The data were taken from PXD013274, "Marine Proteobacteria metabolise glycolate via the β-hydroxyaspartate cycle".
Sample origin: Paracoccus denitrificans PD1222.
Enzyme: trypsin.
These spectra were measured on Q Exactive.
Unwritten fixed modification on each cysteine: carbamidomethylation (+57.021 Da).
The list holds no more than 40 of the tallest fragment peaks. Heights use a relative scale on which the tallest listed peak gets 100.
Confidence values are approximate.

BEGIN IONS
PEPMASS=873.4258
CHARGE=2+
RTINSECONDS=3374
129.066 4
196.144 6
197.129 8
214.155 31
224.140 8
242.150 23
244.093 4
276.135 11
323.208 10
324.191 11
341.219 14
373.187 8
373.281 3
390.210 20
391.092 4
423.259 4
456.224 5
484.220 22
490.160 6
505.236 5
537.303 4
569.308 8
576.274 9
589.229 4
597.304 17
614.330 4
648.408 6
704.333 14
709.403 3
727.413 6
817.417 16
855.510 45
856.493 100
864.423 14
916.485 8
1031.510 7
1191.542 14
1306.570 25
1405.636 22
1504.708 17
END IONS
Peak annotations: 214.155 = a2+, 224.140 = b2-H2O+, 242.150 = b2+, 244.093 = internal ADG, 323.208 = b3-H2O+, 324.191 = b3-NH3+, 341.219 = b3+, 373.187 = y4-NH3+, 390.210 = y4+, 391.092 = internal DCD, 423.259 = b4-NH3+, 490.160 = internal VDCD, 505.236 = y5+, 537.303 = b5-H2O+, 576.274 = y6+, 704.333 = y7+, 817.417 = y8+, 864.423 = parent-H2O++, 916.485 = y9+, 1031.510 = y10+, 1191.542 = y11+, 1306.570 = y12+, 1405.636 = y13+, 1504.708 = y14+
Proposed sequence: QIVVDCDVIQADGGTR
ID confidence: confident, 99%
Modified residues: only the fixed ones
Formula: C71H120N22O27S
Monoisotopic mass: 1744.8414 Da
Error: -2.5 ppm
Bonds covered: 11 of 15
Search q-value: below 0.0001
Protein match: Ribonuclease PH (rph, A1AXY3)
Location: 112-127
Protein's organism: Paracoccus denitrificans
Precursor neutral mass: 1744.837 Da